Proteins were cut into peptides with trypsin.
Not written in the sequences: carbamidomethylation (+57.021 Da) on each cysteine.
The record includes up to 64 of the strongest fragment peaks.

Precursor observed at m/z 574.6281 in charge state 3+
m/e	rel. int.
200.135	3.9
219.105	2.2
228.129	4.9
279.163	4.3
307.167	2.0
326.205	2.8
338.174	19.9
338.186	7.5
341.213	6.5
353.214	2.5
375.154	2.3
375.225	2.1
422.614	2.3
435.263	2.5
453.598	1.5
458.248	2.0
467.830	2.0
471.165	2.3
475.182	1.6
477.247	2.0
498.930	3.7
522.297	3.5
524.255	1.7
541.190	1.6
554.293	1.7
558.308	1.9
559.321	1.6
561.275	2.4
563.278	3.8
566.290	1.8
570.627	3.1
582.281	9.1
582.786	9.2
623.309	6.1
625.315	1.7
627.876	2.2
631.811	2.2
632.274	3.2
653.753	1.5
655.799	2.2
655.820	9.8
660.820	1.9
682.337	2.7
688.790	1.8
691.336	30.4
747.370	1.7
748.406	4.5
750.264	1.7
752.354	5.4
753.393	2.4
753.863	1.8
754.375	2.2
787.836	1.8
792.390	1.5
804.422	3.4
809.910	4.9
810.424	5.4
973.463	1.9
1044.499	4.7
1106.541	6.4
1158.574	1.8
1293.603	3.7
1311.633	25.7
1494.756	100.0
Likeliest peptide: NIIAFGPEKEGIDYR
Confidence: 99%
Alternatives: -
Formula: C78H120N20O24; Mass error: -9.3 ppm; Share of listed intensity explained: 56%; Bond coverage: 10 of 14; Observed mass: 1720.862 Da; Order taken from the database: P7-K9, I12-D13, Y14-R15
Labelled peaks:
a2	200.135
y2	338.186
b3	341.213
b5	559.321
y4	566.290
y10²⁺	582.281
y10²⁺ M+1	582.786
y5	623.309
y11²⁺	655.820
y12-H2O²⁺	682.337
y12²⁺	691.336
y6	752.354
y14²⁺	804.422
y9	1106.541
y11-NH3	1293.603
y13	1494.756